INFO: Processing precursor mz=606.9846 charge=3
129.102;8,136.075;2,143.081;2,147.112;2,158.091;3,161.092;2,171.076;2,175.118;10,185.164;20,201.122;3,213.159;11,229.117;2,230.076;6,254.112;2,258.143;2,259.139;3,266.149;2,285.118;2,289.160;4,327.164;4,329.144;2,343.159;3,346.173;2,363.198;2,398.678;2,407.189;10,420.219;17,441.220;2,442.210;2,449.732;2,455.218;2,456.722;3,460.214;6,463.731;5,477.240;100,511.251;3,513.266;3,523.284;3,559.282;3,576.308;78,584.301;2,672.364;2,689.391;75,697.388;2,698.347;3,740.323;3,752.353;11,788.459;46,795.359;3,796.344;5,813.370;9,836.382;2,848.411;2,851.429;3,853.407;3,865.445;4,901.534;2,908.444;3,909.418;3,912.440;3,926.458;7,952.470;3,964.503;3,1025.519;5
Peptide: M[+15.9949]DKSSIHDVVLVGGSTR selected as M+2 [high, 85%]; or MDKSSIH[+15.9949]DVVLVGGSTR selected as M+2 [very low, 5%]
Localization is not certain.
Formula: C75H129N23O27S
Matched intensity: 71%
Precursor neutral mass: 1817.932 Da (M+2 peak)
Assignments, assuming the first:
129.102;8 ?,136.075;2 ?,143.081;2 ?,147.112;2 ?,158.091;3 y1-NH3,161.092;2 ?,171.076;2 ?,175.118;10 y1,185.164;20 int(VL-CO),201.122;3 int(SI),213.159;11 int(VL),229.117;2 ?,230.076;6 ?,254.112;2 ?,258.143;2 ?,259.139;3 y2-NH3,266.149;2 ?,285.118;2 ?,289.160;4 ?,327.164;4 b3-CH4SO,329.144;2 ?,343.159;3 ?,346.173;2 y3-NH3,363.198;2 y3,398.678;2 ?,407.189;10 ?,420.219;17 y4,441.220;2 ?,442.210;2 ?,449.732;2 ?,455.218;2 ?,456.722;3 ?,460.214;6 y5-NH3,463.731;5 ?,477.240;100 y5,511.251;3 ?,513.266;3 ?,523.284;3 ?,559.282;3 y6-NH3,576.308;78 y6,584.301;2 ?,672.364;2 y7-NH3,689.391;75 y7,697.388;2 ?,698.347;3 ?,740.323;3 ?,752.353;11 ?,788.459;46 y8,795.359;3 ?,796.344;5 ?,813.370;9 ?,836.382;2 ?,848.411;2 ?,851.429;3 ?,853.407;3 ?,865.445;4 ?,901.534;2 ?,908.444;3 ?,909.418;3 ?,912.440;3 ?,926.458;7 ?,952.470;3 ?,964.503;3 ?,1025.519;5 ?

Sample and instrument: Organism: Acyrthosiphon pisum. Experimental condition: strain: LL01; material: hemolymph; extract: hemolymph supernatant, 2D gel spot, trypsin digest; fraction: 2D gel spot 7. Digestion enzyme: trypsin. MS instrument: Q Exactive.